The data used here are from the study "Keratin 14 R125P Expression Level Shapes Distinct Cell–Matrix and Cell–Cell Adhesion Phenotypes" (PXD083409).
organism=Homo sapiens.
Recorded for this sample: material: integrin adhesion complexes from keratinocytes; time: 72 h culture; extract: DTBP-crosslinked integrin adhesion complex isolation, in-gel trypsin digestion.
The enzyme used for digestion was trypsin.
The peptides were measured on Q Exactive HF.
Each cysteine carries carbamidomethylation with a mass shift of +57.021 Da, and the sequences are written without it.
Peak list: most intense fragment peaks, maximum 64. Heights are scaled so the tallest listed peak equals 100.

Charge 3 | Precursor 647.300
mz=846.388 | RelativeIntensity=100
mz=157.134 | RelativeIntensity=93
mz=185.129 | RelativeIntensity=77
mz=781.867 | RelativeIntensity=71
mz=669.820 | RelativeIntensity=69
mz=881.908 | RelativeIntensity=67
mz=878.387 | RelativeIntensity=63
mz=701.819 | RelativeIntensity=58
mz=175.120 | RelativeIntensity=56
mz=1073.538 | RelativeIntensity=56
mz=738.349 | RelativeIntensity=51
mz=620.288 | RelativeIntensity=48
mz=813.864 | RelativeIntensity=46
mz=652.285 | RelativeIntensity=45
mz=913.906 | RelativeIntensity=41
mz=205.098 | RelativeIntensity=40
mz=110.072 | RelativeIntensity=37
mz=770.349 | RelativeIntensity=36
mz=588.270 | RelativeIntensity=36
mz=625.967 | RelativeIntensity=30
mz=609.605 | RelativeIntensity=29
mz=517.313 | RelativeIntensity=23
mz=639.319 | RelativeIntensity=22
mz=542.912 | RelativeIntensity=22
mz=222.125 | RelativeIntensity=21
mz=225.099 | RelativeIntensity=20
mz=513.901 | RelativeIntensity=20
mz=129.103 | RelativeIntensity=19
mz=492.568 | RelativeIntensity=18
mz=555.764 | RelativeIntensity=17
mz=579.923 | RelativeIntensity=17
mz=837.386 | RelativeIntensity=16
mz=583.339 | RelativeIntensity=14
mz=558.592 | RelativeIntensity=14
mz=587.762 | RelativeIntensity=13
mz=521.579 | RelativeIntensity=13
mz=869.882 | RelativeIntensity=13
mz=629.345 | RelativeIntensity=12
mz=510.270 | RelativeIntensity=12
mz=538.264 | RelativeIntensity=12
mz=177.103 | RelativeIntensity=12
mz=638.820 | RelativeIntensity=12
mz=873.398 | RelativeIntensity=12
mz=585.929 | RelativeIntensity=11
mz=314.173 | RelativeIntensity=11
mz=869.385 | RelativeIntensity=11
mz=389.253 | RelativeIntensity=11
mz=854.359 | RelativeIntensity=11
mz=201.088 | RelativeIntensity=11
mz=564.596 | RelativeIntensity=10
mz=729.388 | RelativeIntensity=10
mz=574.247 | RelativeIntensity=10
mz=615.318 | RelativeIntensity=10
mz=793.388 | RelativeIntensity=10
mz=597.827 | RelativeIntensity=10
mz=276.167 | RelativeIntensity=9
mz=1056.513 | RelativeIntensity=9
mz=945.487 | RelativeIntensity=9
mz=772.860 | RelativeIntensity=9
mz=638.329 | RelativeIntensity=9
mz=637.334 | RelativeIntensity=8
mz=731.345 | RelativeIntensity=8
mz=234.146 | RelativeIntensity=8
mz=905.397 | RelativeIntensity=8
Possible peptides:
* LAESHVESASNM[+15.9949]EQLTR with a sodium ion in place of a proton (+21.982 Da) (unlocalised) [probable]
Protein: Laminin subunit gamma-2 (LAMC2, Q13753)
Residues: 764-780
Protein's organism: Homo sapiens
Measured neutral mass: 1938.878 Da
What each peak is:
m/z 110.072: immonium H
m/z 157.134: a(2)
m/z 175.120: y(1)
m/z 185.129: b(2)
m/z 276.167: y(2)
m/z 314.173: b(3)
m/z 389.253: y(3)
m/z 510.270: a(5)
m/z 517.313: y(4)
m/z 538.264: b(5)
m/z 542.912: y(14)+++
m/z 585.929: y(15)+++
m/z 609.605: y(16)+++
m/z 620.288: y(11)-CH4SO++
m/z 625.967: prec-CH4SO+++
m/z 637.334: b(6)
m/z 652.285: y(11)++
m/z 669.820: y(12)-CH4SO++
m/z 701.819: y(12)++
m/z 729.388: y(6)-CH4SO
m/z 738.349: y(13)-CH4SO++
m/z 770.349: y(13)++
m/z 781.867: y(14)-CH4SO++
m/z 793.388: y(6)
m/z 813.864: y(14)++
m/z 846.388: y(15)-CH4SO++
m/z 869.385: y(15)-H2O++
m/z 869.882: y(15)-NH3++
m/z 878.387: y(15)++
m/z 881.908: y(16)-CH4SO++
m/z 905.397: y(16)-NH3++
m/z 913.906: y(16)++